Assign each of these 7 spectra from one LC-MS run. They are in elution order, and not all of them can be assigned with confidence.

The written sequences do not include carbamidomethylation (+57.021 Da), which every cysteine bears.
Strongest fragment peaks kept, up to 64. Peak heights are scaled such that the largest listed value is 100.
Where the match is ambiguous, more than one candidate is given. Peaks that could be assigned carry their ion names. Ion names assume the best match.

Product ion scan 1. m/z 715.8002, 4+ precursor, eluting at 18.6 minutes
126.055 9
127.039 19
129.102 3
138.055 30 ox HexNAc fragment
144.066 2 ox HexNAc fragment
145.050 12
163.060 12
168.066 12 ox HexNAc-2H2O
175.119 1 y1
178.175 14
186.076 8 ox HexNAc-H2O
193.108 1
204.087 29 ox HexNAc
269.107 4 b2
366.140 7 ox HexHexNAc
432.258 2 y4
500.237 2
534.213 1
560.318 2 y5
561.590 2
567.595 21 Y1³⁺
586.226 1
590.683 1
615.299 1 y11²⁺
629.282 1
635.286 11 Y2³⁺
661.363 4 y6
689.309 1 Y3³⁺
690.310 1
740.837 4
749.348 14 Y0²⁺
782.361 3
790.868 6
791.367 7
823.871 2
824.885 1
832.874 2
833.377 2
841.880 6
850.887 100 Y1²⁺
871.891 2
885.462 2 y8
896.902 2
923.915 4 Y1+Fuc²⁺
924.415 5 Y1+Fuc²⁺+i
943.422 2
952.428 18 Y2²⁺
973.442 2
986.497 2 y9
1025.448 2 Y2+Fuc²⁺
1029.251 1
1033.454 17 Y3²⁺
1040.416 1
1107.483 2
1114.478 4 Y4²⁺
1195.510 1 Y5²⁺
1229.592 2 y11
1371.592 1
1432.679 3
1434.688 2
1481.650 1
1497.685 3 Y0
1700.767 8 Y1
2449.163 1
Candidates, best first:
1. HMN[+1362.4808]ETSHTQGSLR (fairly confident)
Intensity explained: 70%
Backbone bonds with an ion: 7 of 12

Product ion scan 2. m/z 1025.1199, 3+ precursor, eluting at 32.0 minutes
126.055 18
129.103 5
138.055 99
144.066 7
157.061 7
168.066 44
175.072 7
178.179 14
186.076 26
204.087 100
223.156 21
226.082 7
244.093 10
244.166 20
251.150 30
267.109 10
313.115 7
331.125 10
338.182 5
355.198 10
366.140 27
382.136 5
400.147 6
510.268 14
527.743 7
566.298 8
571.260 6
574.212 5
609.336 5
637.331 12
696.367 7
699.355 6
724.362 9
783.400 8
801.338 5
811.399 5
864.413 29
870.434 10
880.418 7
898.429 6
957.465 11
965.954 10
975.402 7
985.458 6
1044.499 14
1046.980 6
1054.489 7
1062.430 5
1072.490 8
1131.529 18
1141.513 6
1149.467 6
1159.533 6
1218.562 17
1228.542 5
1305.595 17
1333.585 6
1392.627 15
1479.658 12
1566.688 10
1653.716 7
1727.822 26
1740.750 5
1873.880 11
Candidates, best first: unassigned

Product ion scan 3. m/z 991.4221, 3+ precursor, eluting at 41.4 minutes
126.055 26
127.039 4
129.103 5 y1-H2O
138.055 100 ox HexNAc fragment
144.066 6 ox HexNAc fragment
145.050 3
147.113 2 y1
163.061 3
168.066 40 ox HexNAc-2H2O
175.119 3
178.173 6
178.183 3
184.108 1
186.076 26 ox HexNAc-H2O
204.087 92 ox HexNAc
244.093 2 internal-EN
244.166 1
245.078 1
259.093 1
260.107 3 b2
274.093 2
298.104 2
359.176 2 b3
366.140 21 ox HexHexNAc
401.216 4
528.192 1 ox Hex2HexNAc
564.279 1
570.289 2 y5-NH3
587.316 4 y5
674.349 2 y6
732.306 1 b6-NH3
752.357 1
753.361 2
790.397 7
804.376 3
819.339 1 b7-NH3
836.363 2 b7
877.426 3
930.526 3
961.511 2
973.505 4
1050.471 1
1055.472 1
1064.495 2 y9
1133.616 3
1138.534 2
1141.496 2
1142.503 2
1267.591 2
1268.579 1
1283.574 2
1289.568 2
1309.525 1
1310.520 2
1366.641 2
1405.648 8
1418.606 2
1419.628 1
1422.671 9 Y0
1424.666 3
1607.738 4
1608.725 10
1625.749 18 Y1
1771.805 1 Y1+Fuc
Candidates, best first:
1. QMVENFSPNQTK with an N-glycan of about 1550 Da, composition not settled (fairly confident)

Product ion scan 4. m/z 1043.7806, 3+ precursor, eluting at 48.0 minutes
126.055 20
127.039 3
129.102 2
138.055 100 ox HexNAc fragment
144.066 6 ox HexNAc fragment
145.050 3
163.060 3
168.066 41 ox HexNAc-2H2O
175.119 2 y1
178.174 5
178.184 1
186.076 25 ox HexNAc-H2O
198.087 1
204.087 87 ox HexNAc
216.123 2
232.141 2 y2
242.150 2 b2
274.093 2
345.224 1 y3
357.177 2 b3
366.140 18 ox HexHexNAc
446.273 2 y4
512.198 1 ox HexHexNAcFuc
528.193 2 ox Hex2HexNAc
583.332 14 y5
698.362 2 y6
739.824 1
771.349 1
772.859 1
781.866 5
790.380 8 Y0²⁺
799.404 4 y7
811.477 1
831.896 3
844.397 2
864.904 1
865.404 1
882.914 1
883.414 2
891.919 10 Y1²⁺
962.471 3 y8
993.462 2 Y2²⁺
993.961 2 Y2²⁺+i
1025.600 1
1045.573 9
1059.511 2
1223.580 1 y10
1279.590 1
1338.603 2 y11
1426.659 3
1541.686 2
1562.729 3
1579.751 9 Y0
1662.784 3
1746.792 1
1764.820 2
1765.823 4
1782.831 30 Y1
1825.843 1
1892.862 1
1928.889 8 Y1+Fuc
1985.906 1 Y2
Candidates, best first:
1. IQDFNYTDHTLGR carrying about 1550 Da of N-glycan of unsettled composition (fairly confident)

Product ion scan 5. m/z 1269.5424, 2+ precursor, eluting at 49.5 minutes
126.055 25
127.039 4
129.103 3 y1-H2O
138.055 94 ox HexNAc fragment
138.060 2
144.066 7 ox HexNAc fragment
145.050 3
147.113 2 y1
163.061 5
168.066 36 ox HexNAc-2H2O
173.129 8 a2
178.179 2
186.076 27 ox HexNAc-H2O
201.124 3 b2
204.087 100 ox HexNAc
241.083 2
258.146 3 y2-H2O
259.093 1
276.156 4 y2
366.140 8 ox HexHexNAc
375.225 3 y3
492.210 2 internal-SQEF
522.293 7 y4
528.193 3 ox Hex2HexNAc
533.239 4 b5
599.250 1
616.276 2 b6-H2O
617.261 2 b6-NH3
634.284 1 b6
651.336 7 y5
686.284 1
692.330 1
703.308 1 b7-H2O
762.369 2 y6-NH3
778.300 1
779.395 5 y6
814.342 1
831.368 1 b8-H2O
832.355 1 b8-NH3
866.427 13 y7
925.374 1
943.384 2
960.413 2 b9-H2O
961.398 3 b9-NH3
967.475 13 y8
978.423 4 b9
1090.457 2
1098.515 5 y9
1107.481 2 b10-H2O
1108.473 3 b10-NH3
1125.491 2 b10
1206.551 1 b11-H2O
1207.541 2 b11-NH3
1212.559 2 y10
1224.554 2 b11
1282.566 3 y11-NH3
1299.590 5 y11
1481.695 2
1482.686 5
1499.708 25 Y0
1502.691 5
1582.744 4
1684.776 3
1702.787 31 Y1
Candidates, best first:
1. SISN[+1038.3751]MTSQEFVEK (fairly confident)
Intensity explained: 86%
Backbone bonds with an ion: 11 of 12

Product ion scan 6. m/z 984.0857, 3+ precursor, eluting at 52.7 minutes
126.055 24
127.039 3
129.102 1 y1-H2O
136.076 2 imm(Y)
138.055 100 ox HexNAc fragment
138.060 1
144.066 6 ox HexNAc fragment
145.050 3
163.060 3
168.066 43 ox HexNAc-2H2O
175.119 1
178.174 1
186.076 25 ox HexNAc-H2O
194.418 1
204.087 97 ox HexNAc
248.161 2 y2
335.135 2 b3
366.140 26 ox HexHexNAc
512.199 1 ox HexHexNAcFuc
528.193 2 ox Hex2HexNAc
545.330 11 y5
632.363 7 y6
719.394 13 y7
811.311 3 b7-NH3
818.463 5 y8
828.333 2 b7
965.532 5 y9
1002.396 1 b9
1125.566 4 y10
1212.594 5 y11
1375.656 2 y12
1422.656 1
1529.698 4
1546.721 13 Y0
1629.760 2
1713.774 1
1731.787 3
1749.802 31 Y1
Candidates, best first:
1. GN[+1403.5073]YSCFVSSPSITK (fairly confident)
Intensity explained: 89%
Backbone bonds with an ion: 9 of 13

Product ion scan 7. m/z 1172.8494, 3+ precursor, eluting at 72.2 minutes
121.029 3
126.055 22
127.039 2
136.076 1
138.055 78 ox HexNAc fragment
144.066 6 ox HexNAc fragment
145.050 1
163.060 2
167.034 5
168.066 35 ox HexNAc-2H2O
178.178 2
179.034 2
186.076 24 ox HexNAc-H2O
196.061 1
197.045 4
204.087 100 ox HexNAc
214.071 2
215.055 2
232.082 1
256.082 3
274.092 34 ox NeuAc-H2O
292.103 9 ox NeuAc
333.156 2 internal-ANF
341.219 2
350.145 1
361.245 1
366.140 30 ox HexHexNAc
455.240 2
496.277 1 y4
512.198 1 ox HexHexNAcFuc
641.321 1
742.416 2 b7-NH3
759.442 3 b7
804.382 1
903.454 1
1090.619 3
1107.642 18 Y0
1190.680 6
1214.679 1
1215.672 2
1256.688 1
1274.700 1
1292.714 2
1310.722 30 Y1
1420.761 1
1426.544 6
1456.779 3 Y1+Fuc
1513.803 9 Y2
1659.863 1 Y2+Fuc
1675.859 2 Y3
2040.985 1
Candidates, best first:
1. VLTLANFTTK, glycosylated (about 2409 Da of glycan, composition uncertain) (fairly confident)

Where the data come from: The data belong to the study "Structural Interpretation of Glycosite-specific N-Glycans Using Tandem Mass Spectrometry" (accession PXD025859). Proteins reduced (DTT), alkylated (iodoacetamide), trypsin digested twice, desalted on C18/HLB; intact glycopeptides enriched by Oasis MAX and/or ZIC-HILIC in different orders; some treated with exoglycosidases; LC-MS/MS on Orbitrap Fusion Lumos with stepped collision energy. Conditions of this sample: organism: Mus musculus; material: brain; treatment: hexosaminidase. The protease here was trypsin. Run on Orbitrap Fusion Lumos, fragmented with HCD.